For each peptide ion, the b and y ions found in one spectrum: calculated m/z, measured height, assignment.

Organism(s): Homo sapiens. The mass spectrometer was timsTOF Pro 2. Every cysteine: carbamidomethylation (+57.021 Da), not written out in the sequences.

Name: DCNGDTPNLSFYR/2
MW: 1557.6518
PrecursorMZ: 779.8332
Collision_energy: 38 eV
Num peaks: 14
338.1823 51 y2
447.1293 43 b4
485.2507 89 y3
562.1562 33 b5
572.2827 40 y4
663.2039 34 b6
685.3668 51 y5
896.4625 100 y7
987.3836 39 b9
997.5101 62 y8
1074.4156 28 b10
1112.5371 58 y9
1169.5586 33 y10
1283.6014 36 y11

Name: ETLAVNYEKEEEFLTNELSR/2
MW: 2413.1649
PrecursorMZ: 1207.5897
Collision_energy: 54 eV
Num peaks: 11
262.1510 74 y2
375.2350 45 y3
415.2187 89 b4
618.3206 23 y5
628.3301 100 b6
719.3682 92 y6
791.3934 77 b7
832.4523 65 y7
920.4360 49 b8
979.5207 35 y8
1177.5735 44 b10

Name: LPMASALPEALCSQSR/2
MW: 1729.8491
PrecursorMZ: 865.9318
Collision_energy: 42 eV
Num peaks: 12
211.1441 85 b2
413.2217 69 b4
500.2537 47 b5
571.2908 76 b6
637.2722 32 y5
684.3749 69 b7
750.3563 30 y6
821.3934 74 y7
950.4360 67 y8
1047.4888 100 y9
1160.5729 51 y10
1318.6420 40 y12

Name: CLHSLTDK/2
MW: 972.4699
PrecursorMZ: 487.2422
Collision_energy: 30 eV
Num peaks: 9
262.1397 83 y2
363.1874 100 y3
411.1809 75 b3
498.2129 79 b4
563.3035 82 y5
611.2970 46 b5
700.3624 98 y6
813.4465 35 y7
827.3716 92 b7